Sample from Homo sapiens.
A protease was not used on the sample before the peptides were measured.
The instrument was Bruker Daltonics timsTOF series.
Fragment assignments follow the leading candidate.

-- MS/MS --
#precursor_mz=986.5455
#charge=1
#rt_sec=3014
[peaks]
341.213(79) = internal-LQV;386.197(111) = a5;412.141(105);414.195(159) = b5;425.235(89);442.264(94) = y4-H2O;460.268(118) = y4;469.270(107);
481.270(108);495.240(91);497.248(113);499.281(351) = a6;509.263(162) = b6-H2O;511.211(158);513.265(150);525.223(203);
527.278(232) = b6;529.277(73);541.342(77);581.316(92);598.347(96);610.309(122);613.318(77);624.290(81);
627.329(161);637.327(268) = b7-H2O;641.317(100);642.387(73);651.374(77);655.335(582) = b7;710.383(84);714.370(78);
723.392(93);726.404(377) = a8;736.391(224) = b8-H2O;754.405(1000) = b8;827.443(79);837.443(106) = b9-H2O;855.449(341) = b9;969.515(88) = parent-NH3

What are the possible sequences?
GEGGLLQVTL (prob. 0.99)

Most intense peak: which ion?
Assignment for m/z 754.405: b8, i.e. the first 8 residues (GEGGLLQV), charge 1+.

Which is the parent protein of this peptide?
MAP kinase-activating death domain protein (MADD, Q8WXG6), residues 1554 to 1563.

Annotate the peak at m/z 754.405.
Peak at m/z 754.405, assigned b8: the first 8 residues (GEGGLLQV), charge 1+.

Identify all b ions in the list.
b5, b6, b7, b8 and b9.